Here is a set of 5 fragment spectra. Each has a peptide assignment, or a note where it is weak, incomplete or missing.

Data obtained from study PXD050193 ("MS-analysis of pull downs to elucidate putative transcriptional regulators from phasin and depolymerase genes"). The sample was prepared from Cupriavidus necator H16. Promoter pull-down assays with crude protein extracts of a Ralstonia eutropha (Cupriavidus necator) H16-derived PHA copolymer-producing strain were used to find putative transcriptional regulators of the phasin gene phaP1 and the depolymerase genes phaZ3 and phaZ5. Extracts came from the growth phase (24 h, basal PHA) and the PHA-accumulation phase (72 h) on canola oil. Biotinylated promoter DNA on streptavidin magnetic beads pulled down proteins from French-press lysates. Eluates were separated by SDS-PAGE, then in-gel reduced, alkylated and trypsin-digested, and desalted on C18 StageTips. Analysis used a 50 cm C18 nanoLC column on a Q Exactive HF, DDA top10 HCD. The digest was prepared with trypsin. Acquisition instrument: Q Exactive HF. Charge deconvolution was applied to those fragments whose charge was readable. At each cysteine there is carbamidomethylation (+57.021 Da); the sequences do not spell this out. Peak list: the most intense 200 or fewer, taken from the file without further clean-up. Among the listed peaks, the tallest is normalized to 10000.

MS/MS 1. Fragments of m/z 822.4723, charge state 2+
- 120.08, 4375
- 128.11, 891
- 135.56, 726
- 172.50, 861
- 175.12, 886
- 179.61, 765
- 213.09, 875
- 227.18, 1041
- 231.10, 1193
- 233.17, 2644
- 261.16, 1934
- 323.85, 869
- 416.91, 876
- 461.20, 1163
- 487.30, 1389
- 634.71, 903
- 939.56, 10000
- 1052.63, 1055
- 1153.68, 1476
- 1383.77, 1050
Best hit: IFTETLPLLEAAGIR
Confidence: 90%
Fragment ions: 120.08 [immonium F]; 175.12 [y1]; 213.09 [internal TE-18]; 227.18 [internal LL]; 231.10 [internal TE]; 233.17 [a2]; 261.16 [b2]; 487.30 [y5]; 939.56 [y9]; 1052.63 [y10]; 1153.68 [y11]; 1383.77 [y13]

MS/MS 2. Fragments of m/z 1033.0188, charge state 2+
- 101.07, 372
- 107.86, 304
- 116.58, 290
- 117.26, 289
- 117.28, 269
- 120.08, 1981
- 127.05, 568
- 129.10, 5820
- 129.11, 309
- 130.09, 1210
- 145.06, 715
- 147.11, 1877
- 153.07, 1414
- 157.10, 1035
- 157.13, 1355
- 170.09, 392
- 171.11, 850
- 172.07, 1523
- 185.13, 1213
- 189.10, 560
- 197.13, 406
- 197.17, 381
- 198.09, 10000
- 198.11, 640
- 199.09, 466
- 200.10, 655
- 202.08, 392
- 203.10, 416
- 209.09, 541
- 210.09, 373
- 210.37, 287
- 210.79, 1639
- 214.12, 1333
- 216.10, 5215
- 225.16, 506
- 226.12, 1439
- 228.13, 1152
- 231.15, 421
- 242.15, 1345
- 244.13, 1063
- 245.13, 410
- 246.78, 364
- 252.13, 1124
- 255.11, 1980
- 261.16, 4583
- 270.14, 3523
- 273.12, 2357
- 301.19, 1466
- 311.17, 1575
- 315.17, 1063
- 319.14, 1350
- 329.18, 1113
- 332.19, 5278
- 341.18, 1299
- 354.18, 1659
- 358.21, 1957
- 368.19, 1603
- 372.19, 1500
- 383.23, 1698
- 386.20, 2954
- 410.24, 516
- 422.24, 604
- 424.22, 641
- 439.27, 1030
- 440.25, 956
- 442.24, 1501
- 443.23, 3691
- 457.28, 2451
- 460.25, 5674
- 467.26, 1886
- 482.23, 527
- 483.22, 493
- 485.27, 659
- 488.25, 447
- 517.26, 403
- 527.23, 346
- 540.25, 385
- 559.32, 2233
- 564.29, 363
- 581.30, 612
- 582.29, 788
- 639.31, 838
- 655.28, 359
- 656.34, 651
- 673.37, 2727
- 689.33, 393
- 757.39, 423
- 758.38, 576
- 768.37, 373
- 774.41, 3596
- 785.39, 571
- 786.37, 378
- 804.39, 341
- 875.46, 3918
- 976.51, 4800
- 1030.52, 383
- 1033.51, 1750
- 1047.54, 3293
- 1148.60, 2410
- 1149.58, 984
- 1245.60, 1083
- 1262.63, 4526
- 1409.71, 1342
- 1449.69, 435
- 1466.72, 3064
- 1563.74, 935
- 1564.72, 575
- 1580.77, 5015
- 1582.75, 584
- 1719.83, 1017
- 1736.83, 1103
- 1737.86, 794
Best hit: GSALGVNGFNTATTTNVQANK
Confidence: 99%
Fragment ions: 101.07 [immonium Q]; 120.08 [immonium F]; 127.05 [b2-18]; 129.10 [y1-18]; 130.09 [y1-17]; 145.06 [b2]; 147.11 [y1]; 157.10 [internal GV]; 157.13 [internal AL-28]; 171.11 [internal LG]; 172.07 [internal NG]; 185.13 [internal AL]; 198.09 [b3-18]; 199.09 [b3-18 M+1]; 200.10 [internal QA]; 203.10 [internal TT]; 214.12 [internal VN]; 216.10 [b3]; 228.13 [internal VQ]; 242.15 [internal ALG]; 244.13 [y2-17]; 261.16 [y2]; 301.19 [a4]; 311.17 [b4-18]; 315.17 [y3-17]; 319.14 [internal NGF]; 329.18 [b4]; 332.19 [y3]; 358.21 [a5]; 368.19 [b5-18]; 386.20 [b5]; 442.24 [y4-18]; 443.23 [y4-17]; 457.28 [a6]; 460.25 [y4]; 467.26 [b6-18]; 485.27 [b6]; 559.32 [y5]; 581.30 [b7-18]; 582.29 [b7-17]; 639.31 [b8-17]; 656.34 [b8]; 673.37 [y6]; 757.39 [y7-17]; 774.41 [y7]; 785.39 [b9-18]; 786.37 [b9-17]; 875.46 [y8]; 976.51 [y9]; 1030.52 [y10-17]; 1047.54 [y10]; 1148.60 [y11]; 1245.60 [y12-17]; 1262.63 [y12]; 1409.71 [y13]; 1449.69 [y14-17]; 1466.72 [y14]; 1563.74 [y15-17]; 1580.77 [y15]; 1719.83 [y17-17]

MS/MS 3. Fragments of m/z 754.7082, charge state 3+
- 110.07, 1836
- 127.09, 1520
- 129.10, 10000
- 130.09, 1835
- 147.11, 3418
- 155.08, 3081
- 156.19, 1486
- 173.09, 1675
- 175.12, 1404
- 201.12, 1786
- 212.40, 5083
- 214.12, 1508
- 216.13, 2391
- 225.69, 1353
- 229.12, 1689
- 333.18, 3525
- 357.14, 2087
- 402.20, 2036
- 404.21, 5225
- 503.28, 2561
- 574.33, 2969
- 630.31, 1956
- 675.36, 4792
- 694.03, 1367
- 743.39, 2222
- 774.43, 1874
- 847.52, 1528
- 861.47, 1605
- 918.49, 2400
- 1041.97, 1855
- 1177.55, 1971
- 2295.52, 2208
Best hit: SKADLDLTSGPGSDGSVTAVAGEK
Confidence: 99%
Fragment ions: 127.09 [internal GP-28]; 129.10 [y1-18]; 130.09 [y1-17]; 147.11 [y1]; 155.08 [internal GP]; 173.09 [internal TA]; 201.12 [internal VT]; 216.13 [b2]; 333.18 [y3]; 357.14 [internal PGSD]; 402.20 [b4]; 404.21 [y4]; 503.28 [y5]; 630.31 [b6]; 675.36 [y7]; 743.39 [b7]; 774.43 [y8]; 861.47 [y9]; 918.49 [y10]; 1177.55 [y13]

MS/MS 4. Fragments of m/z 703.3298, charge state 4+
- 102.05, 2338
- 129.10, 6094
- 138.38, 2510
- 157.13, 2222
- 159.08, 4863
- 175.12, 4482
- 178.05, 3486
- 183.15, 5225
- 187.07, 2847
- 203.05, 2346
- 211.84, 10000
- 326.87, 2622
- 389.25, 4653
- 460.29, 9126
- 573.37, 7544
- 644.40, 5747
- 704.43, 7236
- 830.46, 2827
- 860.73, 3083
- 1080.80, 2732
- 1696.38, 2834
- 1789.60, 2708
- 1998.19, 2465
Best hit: LPEGM[+15.9949]KEPSPPM[+15.9949]GHEDTDADAIATIR
Confidence: 60%
Fragment ions: 102.05 [immonium E]; 159.08 [internal EG-28]; 175.12 [y1]; 183.15 [a2]; 187.07 [internal EG]; 389.25 [y3]; 460.29 [y4]; 573.37 [y5]; 644.40 [y6]; 830.46 [y8]

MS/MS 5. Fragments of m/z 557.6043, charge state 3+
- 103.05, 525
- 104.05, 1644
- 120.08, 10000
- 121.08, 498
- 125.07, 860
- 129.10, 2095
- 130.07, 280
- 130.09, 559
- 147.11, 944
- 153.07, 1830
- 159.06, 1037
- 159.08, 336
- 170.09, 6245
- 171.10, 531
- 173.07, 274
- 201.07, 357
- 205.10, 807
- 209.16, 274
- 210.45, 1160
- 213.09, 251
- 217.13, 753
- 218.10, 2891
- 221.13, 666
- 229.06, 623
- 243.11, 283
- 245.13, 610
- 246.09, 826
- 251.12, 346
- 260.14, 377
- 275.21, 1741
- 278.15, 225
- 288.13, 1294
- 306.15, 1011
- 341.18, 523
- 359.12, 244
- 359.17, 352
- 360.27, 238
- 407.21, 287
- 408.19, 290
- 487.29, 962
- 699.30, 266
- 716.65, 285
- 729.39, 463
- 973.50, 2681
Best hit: NMFGTFPFNQPDKK
Confidence: 90%
Fragment ions: 104.05 [immonium M]; 120.08 [immonium F]; 121.08 [immonium F M+1]; 129.10 [y1-18]; 130.09 [y1-17]; 147.11 [y1]; 159.08 [internal GT]; 205.10 [internal FG]; 213.09 [internal PD]; 217.13 [internal FP-28]; 218.10 [a2]; 229.06 [b2-17]; 243.11 [internal NQ]; 245.13 [internal FP]; 246.09 [b2]; 275.21 [y2]; 288.13 [internal FGT-18]; 306.15 [internal FGT]; 341.18 [internal PDK]; 359.17 [internal PFN]; 487.29 [y4]; 729.39 [y6]; 973.50 [y8]